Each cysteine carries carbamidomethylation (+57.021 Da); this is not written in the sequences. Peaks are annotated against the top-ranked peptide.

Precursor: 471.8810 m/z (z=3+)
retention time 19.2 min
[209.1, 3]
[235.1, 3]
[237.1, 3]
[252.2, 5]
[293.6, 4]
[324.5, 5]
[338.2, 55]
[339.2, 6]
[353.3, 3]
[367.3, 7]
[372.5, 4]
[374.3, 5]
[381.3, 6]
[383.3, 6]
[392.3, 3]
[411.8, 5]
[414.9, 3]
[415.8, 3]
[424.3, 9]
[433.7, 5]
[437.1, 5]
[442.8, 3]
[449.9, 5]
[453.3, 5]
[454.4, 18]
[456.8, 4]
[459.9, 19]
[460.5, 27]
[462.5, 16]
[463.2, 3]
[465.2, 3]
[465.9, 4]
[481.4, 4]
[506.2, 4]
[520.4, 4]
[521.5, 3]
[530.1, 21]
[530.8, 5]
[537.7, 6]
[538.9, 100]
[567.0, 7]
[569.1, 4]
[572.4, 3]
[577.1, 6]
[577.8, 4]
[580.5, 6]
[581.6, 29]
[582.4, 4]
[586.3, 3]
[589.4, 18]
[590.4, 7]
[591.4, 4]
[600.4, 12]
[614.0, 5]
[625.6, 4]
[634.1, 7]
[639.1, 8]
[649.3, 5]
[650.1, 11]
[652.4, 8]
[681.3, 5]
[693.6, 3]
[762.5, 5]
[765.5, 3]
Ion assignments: {"y2": 338.2, "y3": 453.3, "y5": 681.3, "y9++": 639.1, "b4": 586.3, "b6++": 424.3, "b8++": 538.9, "b8-H2O++ or b8-NH3++": 530.1}
Candidate: HRYEFNNDYR (99%)
Modifications: none; Theoretical neutral mass: 1412.6222 Da; Precursor error: -0.7 ppm; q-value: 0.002; Protein: CTP synthase (pyrG, A6QIX1); Location: 462-471

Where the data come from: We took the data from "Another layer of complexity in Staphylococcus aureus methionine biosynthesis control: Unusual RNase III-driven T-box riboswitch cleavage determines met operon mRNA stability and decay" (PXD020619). Sample from Staphylococcus aureus subsp. aureus str. Newman. Sample details: strain: Newman; material: cells; medium: chemically defined medium without methionine; treatment: methionine addition after methionine deprivation; dose: 10 mM methionine; time: 60 min after methionine addition; method: Orbitrap Elite, label-free. The digestion used trypsin. Frag. method: CID. Expect fragment mass errors of up to 0.5 m/z.